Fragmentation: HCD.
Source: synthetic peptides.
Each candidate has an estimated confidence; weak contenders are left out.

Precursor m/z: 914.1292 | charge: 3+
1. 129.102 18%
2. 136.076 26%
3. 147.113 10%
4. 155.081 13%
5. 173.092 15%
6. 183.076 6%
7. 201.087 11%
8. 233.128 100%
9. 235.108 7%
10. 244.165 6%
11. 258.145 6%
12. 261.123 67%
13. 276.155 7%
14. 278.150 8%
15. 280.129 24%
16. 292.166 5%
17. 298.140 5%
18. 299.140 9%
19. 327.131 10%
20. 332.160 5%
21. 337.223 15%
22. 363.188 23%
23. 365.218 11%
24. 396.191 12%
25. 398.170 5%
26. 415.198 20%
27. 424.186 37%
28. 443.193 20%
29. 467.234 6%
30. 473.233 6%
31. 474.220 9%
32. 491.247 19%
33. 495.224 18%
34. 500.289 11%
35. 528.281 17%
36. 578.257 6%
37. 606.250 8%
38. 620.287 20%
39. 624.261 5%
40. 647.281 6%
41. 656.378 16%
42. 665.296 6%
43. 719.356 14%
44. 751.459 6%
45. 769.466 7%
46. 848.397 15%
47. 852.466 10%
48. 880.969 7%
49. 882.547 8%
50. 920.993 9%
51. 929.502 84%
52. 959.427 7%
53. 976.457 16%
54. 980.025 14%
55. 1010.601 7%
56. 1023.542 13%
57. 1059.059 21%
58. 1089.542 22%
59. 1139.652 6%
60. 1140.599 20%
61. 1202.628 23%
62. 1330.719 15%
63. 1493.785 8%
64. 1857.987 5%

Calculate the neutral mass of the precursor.
2739.366 Da [(m/z − 1.00728) × 3].

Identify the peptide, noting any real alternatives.
1. EAPYYASTPGPLYKLLQEVEQSEK - high

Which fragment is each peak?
{"y1": 147.113, "y2": 276.155, "y3": 363.188, "y4": 491.247, "y5": 620.287, "y6": 719.356, "y7": 848.397, "y8": 976.457, "y9": 1089.542, "y10": 1202.628, "y11": 1330.719, "y12": 1493.785, "y14(2+)": 852.466, "y15(2+)": 880.969, "y16": 1857.987, "y16(2+)": 929.502, "y17(2+)": 980.025, "y18(2+)": 1023.542, "y19(2+)": 1059.059, "y20(2+)": 1140.599, "b2": 201.087, "b3": 298.140, "b5": 624.261, "y1-18": 129.102, "y2-18": 258.145, "y4-18": 473.233, "y4-17": 474.220, "y8-17": 959.427, "y16-17(2+)": 920.993, "b2-18": 183.076, "b3-18": 280.129, "b4-18": 443.193, "b5-18": 606.250, "a2": 173.092, "int(PG)": 155.081, "int(PY-28)": 233.128, "int(YA)": 235.108, "int(PY)": 261.123, "int(YK)": 292.166, "int(YY-28)": 299.140, "int(YY)": 327.131, "int(APY)": 332.160, "int(PGPL)": 365.218, "int(YYA)": 398.170, "int(PYY)": 424.186, "int(APYY)": 495.224, "int(PGPLY)": 528.281, "int(PGPLYK)": 656.378, "imm(Y)": 136.076}

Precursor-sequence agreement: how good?
Compared with the calculated m/z (914.1287), the error amounts to +0.5 ppm.